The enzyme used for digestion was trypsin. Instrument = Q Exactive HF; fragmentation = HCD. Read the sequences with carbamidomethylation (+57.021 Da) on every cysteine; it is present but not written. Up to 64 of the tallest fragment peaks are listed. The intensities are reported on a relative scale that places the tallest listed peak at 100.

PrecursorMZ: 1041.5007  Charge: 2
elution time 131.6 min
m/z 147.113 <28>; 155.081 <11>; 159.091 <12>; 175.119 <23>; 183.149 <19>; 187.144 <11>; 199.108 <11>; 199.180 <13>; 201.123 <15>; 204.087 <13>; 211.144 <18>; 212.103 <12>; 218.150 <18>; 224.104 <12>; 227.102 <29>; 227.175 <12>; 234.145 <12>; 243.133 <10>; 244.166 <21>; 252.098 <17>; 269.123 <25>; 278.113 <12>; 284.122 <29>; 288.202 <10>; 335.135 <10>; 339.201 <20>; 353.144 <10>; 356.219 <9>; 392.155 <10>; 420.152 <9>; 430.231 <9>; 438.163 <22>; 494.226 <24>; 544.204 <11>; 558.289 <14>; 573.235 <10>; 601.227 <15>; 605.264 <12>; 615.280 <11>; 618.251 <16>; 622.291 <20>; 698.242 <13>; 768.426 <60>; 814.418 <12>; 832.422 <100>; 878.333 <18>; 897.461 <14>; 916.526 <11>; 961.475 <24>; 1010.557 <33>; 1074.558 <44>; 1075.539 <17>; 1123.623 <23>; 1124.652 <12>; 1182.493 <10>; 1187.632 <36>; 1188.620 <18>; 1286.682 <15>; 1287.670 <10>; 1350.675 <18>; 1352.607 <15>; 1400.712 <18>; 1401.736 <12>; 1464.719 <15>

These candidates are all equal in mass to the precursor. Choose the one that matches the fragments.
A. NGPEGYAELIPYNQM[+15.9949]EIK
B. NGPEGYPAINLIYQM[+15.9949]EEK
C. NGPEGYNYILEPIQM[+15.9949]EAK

C, that is, NGPEGYNYILEPIQM[+15.9949]EAK.

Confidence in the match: very strong
Peak labels:
| m/z | ion |
|---|---|
| 147.113 | y1 |
| 218.150 | y2 |
| 494.226 | y4 |
| 622.291 | y5 |
| 832.422 | y7 |
| 961.475 | y8 |
| 1074.558 | y9 |
| 1187.632 | y10 |
| 1350.675 | y11 |
| 1464.719 | y12 |
| 814.418 | y13^2 |
| 269.123 | b3 |
| 618.251 | b6 |
| 201.123 | y2-NH3 |
| 430.231 | y4-CH4SO |
| 558.289 | y5-CH4SO |
| 605.264 | y5-NH3 |
| 768.426 | y7-CH4SO |
| 897.461 | y8-CH4SO |
| 1010.557 | y9-CH4SO |
| 252.098 | b3-NH3 |
| 438.163 | b5-NH3 |
| 601.227 | b6-NH3 |
| 878.333 | b8-NH3 |
| 155.081 | GP internal |
| 183.149 | PI-CO internal |
| 199.108 | PE-CO internal |
| 199.180 | IL-CO internal |
| 211.144 | PI internal |
| 227.102 | PE internal |
| 227.175 | IL internal |
| 243.133 | LE internal |
| 278.113 | YN internal |
| 284.122 | GPE internal |
| 335.135 | GYN internal |
| 339.201 | PIQ internal |
| 356.219 | ILE internal |
| 615.280 | PIQM[+15.9949]E internal |